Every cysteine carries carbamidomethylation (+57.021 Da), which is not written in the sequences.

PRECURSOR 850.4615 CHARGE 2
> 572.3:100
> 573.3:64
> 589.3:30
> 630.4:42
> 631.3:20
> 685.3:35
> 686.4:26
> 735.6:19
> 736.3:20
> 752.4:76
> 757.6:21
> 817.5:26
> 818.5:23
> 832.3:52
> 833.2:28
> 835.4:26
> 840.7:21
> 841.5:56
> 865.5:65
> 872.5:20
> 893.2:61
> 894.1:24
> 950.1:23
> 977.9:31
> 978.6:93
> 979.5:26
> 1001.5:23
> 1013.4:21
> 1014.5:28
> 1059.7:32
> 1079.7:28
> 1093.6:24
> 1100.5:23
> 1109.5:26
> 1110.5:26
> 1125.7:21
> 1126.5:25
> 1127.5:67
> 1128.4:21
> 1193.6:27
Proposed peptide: LTEYNTLLYTDLIK
Assignment confidence: highly likely
Modified residues: none | Formula: C79H126N16O25 | Backbone bonds with an ion: 6 of 13 | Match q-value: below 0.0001
Matched peaks:
589.3	y(5)
752.4	y(6)
835.4	b(7)
841.5	parent-H2O^2
865.5	y(7)
978.6	y(8)
979.5	y(8) 13C
1079.7	y(9)
1093.6	b(9)-H2O
1193.6	y(10)

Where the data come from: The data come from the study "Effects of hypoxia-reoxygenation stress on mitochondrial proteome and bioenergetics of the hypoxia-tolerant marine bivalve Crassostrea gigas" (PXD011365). This one is from Magallana gigas. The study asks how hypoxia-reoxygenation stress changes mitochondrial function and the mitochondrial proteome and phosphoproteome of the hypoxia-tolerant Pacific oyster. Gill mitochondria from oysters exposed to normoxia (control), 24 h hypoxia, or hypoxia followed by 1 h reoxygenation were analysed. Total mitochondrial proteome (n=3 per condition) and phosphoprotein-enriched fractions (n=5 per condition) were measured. The sample: material: gill mitochondria; extract: phosphoprotein-enriched mitochondrial proteins. Protease: trypsin. MS2 resolution: low (0.5 m/z tolerance).